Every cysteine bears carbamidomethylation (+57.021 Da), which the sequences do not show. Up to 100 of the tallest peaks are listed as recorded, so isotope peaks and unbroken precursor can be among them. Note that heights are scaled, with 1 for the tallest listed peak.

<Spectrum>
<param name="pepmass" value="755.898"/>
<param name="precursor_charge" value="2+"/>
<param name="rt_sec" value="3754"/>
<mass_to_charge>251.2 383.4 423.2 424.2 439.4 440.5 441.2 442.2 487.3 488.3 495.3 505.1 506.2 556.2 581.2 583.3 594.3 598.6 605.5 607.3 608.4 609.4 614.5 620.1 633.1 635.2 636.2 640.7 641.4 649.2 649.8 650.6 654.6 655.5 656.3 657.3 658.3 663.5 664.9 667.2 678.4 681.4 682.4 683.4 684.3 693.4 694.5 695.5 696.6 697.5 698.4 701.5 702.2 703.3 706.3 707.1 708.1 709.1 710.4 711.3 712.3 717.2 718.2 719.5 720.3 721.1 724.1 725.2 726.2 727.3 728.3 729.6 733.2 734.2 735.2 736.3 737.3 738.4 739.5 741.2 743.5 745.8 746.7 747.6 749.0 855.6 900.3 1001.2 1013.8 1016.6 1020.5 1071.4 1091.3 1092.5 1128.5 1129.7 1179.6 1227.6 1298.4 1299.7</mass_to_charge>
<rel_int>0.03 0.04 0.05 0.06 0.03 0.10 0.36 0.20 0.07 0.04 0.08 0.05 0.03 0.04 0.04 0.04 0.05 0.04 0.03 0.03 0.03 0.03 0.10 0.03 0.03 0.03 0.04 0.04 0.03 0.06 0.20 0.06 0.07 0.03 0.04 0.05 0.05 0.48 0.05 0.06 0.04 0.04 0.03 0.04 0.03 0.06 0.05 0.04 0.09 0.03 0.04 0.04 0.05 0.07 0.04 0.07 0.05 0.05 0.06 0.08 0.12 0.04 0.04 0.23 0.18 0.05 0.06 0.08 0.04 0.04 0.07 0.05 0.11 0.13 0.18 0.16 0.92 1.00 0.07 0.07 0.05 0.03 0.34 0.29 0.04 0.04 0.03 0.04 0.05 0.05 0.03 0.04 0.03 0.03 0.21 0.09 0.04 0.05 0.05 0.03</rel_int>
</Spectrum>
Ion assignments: [(495.3, "y4+"), (594.3, "y5+"), (855.6, "y7+"), (1071.4, "y9+"), (1128.5, "y10+"), (1227.6, "y11+"), (614.5, "y11++"), (649.8, "y12++"), (383.4, "b4+"), (440.5, "b5+"), (656.3, "b7+"), (1016.6, "b10+"), (1179.6, "b11+"), (746.7, "precursor-H2O++"), (1129.7, "y10+ iso1")]
Proposed peptide: IVAVGDTNFVYGQK
Confidence: high
PTMs: none; Calculated monoisotopic mass: 1509.7827 Da; Bond coverage: 8 of 13; Species: Borreliella burgdorferi; Measured neutral mass: 1509.781 Da; Stretches of unproven order: I1-V2, D6-T7, N8-F9, G12-K14

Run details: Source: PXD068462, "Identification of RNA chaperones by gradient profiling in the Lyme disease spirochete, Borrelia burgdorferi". The specimen is from Borreliella burgdorferi. Cell lysate separated on 10-40% glycerol gradient into 20 fractions; filter-aided SDS/urea digestion with trypsin, C18 desalting; nanoAcquity BEH C18 nanoLC, LTQ Orbitrap Velos, top-10 data-dependent CID, label-free. Sample details: run type: fraction series; strain: B31-5A4; material: cell lysate; medium: BSK-II medium; extract: glycerol gradient 10-40% fraction; fraction: fraction 5. The protease here was trypsin. Instrument: LTQ Orbitrap Velos (fragmentation by CID). The fragment scans are low resolution (about ±0.5 m/z).